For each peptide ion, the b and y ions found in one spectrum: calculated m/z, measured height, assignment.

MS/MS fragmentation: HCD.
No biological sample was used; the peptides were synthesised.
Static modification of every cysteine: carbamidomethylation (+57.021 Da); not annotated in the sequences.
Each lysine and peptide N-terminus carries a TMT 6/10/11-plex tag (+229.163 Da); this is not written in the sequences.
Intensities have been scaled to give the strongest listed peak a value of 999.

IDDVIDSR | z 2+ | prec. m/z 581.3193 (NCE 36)
	175.119 : 90 [y1]
	262.151 : 999 [y2]
	343.254 : 60 [b1]
	377.178 : 10 [y3]
	458.281 : 100 [b2]
	490.262 : 10 [y4]
	573.308 : 330 [b3]
	589.330 : 110 [y5]
	672.377 : 160 [b4]
	704.357 : 60 [y6]
	785.461 : 60 [b5]
	819.384 : 40 [y7]
	900.488 : 320 [b6]

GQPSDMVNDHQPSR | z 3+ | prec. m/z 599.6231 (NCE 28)
	175.119 : 180 [y1]
	262.151 : 30 [y2]
	312.664 : 529 [y5++]
	359.204 : 839 [y3]
	370.178 : 90 [y6++]
	415.250 : 330 [b2]
	427.199 : 350 [y7++]
	476.733 : 220 [y8++]
	487.262 : 420 [y4]
	542.254 : 839 [y9++]
	624.321 : 320 [y5]
	655.803 : 430 [b10++]
	691.810 : 90 [y12++]
	714.362 : 999 [b5]
	719.833 : 709 [b11++]
	739.348 : 230 [y6]
	811.875 : 160 [b13++]
	845.402 : 529 [b6]
	853.391 : 619 [y7]
	944.471 : 150 [b7]
	952.460 : 110 [y8]
	1173.541 : 180 [b9]

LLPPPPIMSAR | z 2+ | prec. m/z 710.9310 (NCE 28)
	175.119 : 40 [y1]
	343.254 : 360 [b1]
	386.213 : 10 [y7++]
	434.739 : 20 [y8++]
	456.338 : 999 [b2]
	483.265 : 80 [y9++]
	553.391 : 40 [b3]
	771.418 : 10 [y7]
	868.471 : 80 [y8]
	957.633 : 10 [b7]
	965.524 : 879 [y9]
	1078.608 : 170 [y10]
	1088.674 : 10 [b8]
	1246.743 : 10 [b10]

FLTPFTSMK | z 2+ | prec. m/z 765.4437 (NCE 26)
	376.276 : 120 [y1]
	377.239 : 300 [b1]
	470.262 : 20 [y6++]
	490.323 : 380 [b2]
	507.316 : 60 [y2]
	520.786 : 20 [y7++]
	591.370 : 889 [b3]
	594.348 : 80 [y3]
	695.396 : 80 [y4]
	835.492 : 50 [b5]
	842.464 : 30 [y5]
	936.539 : 70 [b6]
	939.517 : 999 [y6]
	1023.571 : 40 [b7]
	1040.565 : 340 [y7]
	1153.649 : 250 [y8]
	1154.612 : 130 [b8]

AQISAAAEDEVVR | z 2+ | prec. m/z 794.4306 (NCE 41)
	175.119 : 999 [y1]
	274.187 : 130 [y2]
	373.256 : 320 [y3]
	502.298 : 939 [y4]
	542.350 : 340 [b3]
	617.325 : 230 [y5]
	629.382 : 280 [b4]
	700.419 : 360 [b5]
	746.368 : 40 [y6]
	771.456 : 340 [b6]
	817.405 : 90 [y7]
	842.493 : 160 [b7]
	888.442 : 100 [y8]
	959.479 : 90 [y9]
	971.536 : 70 [b8]
	1046.511 : 120 [y10]
	1086.563 : 180 [b9]
	1215.605 : 100 [b10]
	1413.742 : 30 [b12]

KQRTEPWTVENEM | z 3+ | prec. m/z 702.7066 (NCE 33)
	150.058 : 330 [y1]
	279.101 : 60 [y2]
	294.218 : 10 [b1++]
	393.144 : 170 [y3]
	436.298 : 40 [b3++]
	486.821 : 30 [b4++]
	551.343 : 430 [b5++]
	587.428 : 50 [b1]
	599.869 : 80 [b6++]
	692.909 : 390 [b7++]
	743.433 : 999 [b8++]
	792.967 : 519 [b9++]
	857.488 : 819 [b10++]
	914.510 : 460 [b11++]
	979.031 : 170 [b12++]
	1101.678 : 40 [b5]

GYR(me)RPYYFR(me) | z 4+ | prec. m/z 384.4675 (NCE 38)
	189.135 : 769 [y1]
	259.496 : 40 [b4+++]
	287.192 : 320 [b1]
	310.690 : 400 [b3++]
	336.203 : 999 [y2]
	346.201 : 60 [b6+++]
	450.255 : 120 [b2]
	458.245 : 130 [y6++]
	499.266 : 809 [y3]
	662.330 : 250 [y4]
	759.382 : 310 [y5]

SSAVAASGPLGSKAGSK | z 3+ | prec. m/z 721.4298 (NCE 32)
	317.202 : 320 [b1]
	376.276 : 170 [y1]
	404.234 : 190 [b2]
	463.308 : 120 [y2]
	474.816 : 130 [y5++]
	475.271 : 420 [b3]
	518.332 : 210 [y6++]
	520.329 : 360 [y3]
	546.843 : 480 [y7++]
	574.340 : 719 [b4]
	591.366 : 440 [y4]
	645.377 : 549 [b5]
	651.911 : 669 [y9++]
	680.422 : 819 [y10++]
	716.414 : 809 [b6]
	723.938 : 819 [y11++]
	759.456 : 719 [y12++]
	786.461 : 589 [b13++]
	794.975 : 999 [y13++]
	803.446 : 220 [b7]
	821.980 : 410 [b14++]
	844.509 : 390 [y14++]
	850.491 : 70 [b15++]
	860.468 : 330 [b8]
	880.028 : 190 [y15++]
	894.007 : 90 [b16++]
	1035.656 : 70 [y6]
	1092.678 : 110 [y7]